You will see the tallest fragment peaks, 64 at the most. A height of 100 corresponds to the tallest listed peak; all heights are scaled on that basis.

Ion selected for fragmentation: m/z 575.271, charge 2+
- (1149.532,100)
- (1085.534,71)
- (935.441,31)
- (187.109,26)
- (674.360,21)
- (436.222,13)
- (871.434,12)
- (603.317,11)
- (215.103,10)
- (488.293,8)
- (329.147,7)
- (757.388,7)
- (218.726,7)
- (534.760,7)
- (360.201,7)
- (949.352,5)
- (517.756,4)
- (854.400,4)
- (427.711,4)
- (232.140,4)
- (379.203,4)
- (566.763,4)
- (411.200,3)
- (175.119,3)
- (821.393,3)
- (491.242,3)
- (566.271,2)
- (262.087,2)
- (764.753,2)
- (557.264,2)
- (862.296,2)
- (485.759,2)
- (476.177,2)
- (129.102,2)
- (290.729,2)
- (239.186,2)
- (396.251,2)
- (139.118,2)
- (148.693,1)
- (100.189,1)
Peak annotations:
- 175.12: y(1)
- 232.14: y(2)
- 360.20: y(3)
- 488.29: y(4)
- 603.32: y(5)
- 674.36: y(6)
- 821.39: y(7)
- 411.20: y(7)²⁺
- 935.44: y(8)
- 517.76: y(9)²⁺
- 215.10: b(2)
- 329.15: b(3)
- 476.18: b(4)
- 379.20: y(7)-CH4SO²⁺
- 871.43: y(8)-CH4SO
- 485.76: y(9)-CH4SO²⁺
- 854.40: b(8)-CH4SO
- 187.11: a(2)
- 566.27: precursor-H2O²⁺
- 566.76: precursor-NH3²⁺
- 1149.53: precursor
Matches:
#1 DVNM[+15.9949]ADKQGR | 99%
Modified residues: oxidation on M4
Formula: C44H76N16O18S
Matched intensity: 66%
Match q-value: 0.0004
Source protein: Protein TANC2 (TANC2, Q9HCD6)
Species: Homo sapiens

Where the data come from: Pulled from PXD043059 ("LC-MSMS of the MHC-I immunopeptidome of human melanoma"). The sample was prepared from Homo sapiens. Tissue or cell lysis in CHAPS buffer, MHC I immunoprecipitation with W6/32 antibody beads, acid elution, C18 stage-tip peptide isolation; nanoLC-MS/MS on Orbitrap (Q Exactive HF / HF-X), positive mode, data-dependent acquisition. Experimental condition: extract: MHC class I immunoprecipitated peptides. Measurement was carried out with no protease digestion.